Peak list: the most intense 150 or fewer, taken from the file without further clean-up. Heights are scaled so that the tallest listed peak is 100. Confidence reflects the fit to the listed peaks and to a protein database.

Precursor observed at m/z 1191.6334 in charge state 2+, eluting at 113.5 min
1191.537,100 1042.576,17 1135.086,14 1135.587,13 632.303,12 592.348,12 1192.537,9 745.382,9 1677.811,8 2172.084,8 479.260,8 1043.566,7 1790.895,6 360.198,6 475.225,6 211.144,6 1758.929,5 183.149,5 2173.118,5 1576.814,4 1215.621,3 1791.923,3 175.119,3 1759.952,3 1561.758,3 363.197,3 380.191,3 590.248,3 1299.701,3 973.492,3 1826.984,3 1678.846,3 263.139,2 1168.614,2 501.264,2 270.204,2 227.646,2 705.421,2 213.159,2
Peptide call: IPPNAVLTFDVELIDIPGDTSR
Confidence: secure, 99%
Modified residues: none; Precursor error: +1.8 ppm; Matched intensity: 40%; Bonds covered: 11 of 21; From protein: Peptidyl-prolyl cis-trans isomerase (MXAN_3584, Q1D6E9); Position in protein: 228-249; Species: Myxococcus xanthus; Measured neutral mass: 2381.252 Da
Annotation: {"1135.09": "y21++", "1135.59": "y21++ isotope", "632.30": "y6", "592.35": "b6", "745.38": "y7", "1677.81": "y15", "2172.08": "y20", "479.26": "int PPNAV", "1790.90": "y16", "211.14": "b2", "183.15": "a2", "1576.81": "y14", "1215.62": "y11", "175.12": "y1", "363.20": "y3", "380.19": "int PPNA", "973.49": "y9", "705.42": "b7", "213.16": "int VL"}

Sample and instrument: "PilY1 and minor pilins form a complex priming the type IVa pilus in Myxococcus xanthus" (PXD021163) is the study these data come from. Species: Myxococcus xanthus DK 1622. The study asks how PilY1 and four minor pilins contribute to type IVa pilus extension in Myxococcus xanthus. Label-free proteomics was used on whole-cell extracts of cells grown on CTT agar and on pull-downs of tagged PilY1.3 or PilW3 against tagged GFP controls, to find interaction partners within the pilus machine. Experimental condition: strain: DK1622 derivative. The sample was digested using trypsin. Note that the instrument was Q Exactive.